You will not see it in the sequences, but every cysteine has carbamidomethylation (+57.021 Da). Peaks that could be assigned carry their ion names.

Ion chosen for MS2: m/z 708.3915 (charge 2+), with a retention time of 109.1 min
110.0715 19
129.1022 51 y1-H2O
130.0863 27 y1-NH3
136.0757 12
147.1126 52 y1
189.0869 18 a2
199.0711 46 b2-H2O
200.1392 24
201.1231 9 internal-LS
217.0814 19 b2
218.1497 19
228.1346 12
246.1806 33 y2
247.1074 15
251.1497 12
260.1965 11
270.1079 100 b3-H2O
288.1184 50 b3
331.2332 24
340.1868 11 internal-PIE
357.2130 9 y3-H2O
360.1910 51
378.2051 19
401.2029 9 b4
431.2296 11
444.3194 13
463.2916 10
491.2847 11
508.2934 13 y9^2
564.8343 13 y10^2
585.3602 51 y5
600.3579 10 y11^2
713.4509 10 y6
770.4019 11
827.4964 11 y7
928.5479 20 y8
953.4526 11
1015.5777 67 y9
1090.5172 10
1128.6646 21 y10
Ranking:
#1 DTALSTNKPIEVK (0.99)
Modified residues: none | Molecular formula: C61H106N16O22 | Calculated monoisotopic mass: 1414.7668 Da | Precursor mass error: +1.2 ppm | Backbone bonds with an ion: 9 of 12 | Protein match: LIM domain-binding protein 3a isoform X3 (ldb3a, A0AC58H295) | Protein positions: 130-142 | Precursor neutral mass: 1414.768 Da | Order not fixed by the main ion series: D1-T2, P9-E11

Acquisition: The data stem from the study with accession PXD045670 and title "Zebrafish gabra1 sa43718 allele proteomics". Taxon: Danio rerio. Sample details: material: whole brain homogenate. The digest was prepared with trypsin. The data come from Q Exactive.